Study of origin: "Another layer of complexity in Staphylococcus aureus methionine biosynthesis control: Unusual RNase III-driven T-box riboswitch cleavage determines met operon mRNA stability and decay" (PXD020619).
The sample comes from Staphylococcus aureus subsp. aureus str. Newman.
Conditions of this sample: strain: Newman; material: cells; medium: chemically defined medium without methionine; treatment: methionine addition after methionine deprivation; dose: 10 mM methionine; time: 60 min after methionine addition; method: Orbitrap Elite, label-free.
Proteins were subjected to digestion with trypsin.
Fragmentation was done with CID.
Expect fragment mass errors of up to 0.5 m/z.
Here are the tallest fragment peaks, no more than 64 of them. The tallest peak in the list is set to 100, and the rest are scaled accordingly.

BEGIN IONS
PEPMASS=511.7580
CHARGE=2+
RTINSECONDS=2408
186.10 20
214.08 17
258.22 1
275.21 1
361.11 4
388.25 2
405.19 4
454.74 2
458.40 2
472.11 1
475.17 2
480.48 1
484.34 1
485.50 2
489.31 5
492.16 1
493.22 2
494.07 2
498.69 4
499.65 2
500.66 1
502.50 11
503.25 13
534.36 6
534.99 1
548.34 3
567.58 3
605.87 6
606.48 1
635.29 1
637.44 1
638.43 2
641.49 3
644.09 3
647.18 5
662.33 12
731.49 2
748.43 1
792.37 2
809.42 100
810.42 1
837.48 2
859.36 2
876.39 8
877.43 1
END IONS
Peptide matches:
1) (cam)-GVFNC(cam)IQK (80%)
Fragment ions: 548.34 = y4 | 662.33 = y5 | 809.42 = y6 | 405.19 = y6 2+ | 214.08 = b2 | 361.11 = b3 | 876.39 = b7 | 186.10 = a2 | 502.50 = p-H2O 2+ | 810.42 = y6 M+1 | 877.43 = b7 M+1